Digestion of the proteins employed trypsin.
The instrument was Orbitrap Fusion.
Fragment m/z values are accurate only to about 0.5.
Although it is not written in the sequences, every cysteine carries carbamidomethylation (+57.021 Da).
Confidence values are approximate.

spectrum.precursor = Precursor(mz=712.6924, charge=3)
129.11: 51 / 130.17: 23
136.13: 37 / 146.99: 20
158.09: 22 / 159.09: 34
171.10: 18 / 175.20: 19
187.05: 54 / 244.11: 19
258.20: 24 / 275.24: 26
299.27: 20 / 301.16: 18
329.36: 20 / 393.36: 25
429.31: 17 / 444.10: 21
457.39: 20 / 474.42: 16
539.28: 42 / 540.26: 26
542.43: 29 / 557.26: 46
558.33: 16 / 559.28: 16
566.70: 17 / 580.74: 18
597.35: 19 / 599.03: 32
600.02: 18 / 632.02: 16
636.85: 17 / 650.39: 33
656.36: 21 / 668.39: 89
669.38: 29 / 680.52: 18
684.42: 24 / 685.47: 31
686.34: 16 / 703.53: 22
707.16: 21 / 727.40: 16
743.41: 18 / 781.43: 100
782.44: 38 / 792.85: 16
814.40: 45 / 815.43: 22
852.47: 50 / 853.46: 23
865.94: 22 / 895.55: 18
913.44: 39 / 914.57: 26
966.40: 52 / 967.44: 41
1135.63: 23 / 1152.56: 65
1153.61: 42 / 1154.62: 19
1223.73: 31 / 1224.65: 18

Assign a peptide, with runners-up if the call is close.
AWKEGIEVAGENALETYGAK
Probability correct: 99%
Lower-ranked matches: none close

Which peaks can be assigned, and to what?
- 146.99: y1
- 275.24: y3
- 539.28: y5
- 668.39: y6
- 781.43: y7
- 852.47: y8
- 966.40: y9
- 1152.56: y11
- 1223.73: y12
- 685.47: b6
- 814.40: b7
- 913.44: b8
- 457.39: b8^2
- 129.11: y1-H2O
- 895.55: b8-H2O
- 136.13: immonium Y
- 159.09: immonium W
- 669.38: y6 13C
- 686.34: b6 13C
- 782.44: y7 13C
- 815.43: b7 13C
- 853.46: y8 13C
- 914.57: b8 13C
- 967.44: y9 13C
- 1153.61: y11 13C
- 1224.65: y12 13C

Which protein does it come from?
Beta-amylase 5 (BAM5, P25853), residues 373 to 392; number of other genes with the same peptide: 3.

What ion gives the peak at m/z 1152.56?
The ion y11 gives the peak at m/z 1152.56; it corresponds to the last 11 residues (GENALETYGAK), charge 1+.

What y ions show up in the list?
y1, y3, y5, y6, y7, y8, y9, y11 and y12.